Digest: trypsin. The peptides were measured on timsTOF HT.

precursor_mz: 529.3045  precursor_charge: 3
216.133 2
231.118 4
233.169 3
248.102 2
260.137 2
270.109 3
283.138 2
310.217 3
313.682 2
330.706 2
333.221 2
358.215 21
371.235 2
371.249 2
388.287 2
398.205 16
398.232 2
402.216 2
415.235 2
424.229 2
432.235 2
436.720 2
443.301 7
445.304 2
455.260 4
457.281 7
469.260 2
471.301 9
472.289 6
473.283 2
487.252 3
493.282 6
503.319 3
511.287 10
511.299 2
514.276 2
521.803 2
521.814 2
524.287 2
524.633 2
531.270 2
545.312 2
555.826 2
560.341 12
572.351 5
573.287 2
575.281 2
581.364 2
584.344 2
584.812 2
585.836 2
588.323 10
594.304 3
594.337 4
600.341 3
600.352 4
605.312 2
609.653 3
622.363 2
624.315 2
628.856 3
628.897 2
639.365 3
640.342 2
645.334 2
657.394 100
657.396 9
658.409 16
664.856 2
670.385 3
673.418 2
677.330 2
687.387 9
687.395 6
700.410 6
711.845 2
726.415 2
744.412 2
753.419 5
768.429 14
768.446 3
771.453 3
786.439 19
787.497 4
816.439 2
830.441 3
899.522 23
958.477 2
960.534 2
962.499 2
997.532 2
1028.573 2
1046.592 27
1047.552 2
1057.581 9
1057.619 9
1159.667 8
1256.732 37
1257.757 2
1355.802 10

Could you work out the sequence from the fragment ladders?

The neutral mass is 1584.892 Da for the 3+ precursor at m/z 529.3045.

From the C-terminus, the y series, with water plus one proton (19.018) as its origin:
y? 388.287: +369.269 = a stretch of undetermined residues
y? 503.319: +115.032 = D
y? 560.341: +57.022 = G
y? 657.394: +97.053 = P
y? 786.439: +129.045 = E
y? 899.522: +113.083 = L/I
y? 1046.592: +147.070 = F
y? 1159.667: +113.075 = L/I
y? 1256.732: +97.065 = P
y? 1355.802: +99.070 = V
Step from the final y ion to the whole peptide (MH+): 230.10 = a gap that may be E + T, or M + V (this step gives no order)

The b ladder begins at 1.007 (a proton) and is read from the N-terminus:
b2 231.118: +230.111 = a gap that may be M + V (this step gives no order)
b? 687.387: +456.269 = a stretch of undetermined residues

Combined: <230.111>VPLFLEPGD<369.269>. These steps give only the mass of each gap. Any L could be I.

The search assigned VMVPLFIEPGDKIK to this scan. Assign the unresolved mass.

- VM: calculated 230.109, observed 230.111
- KIK: calculated 369.274, observed 369.269
The peptide's calculated mass is 1584.895 Da.

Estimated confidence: 99%
Peak identities: 231.118 b2, 270.109 int(PGD), 358.215 int(PLF), 388.287 y3, 398.205 int(PGDK), 457.281 int(VPLF), 471.301 int(PLFI), 503.319 y4, 511.287 int(PGDKI), 560.341 y5, 600.341 int(PLFIE), 628.856 y11++, 657.394 y6, 687.387 b6, 768.429 y7-H2O, 786.439 y7, 899.522 y8, 1028.573 y9-H2O, 1046.592 y9, 1159.667 y10, 1256.732 y11, 1355.802 y12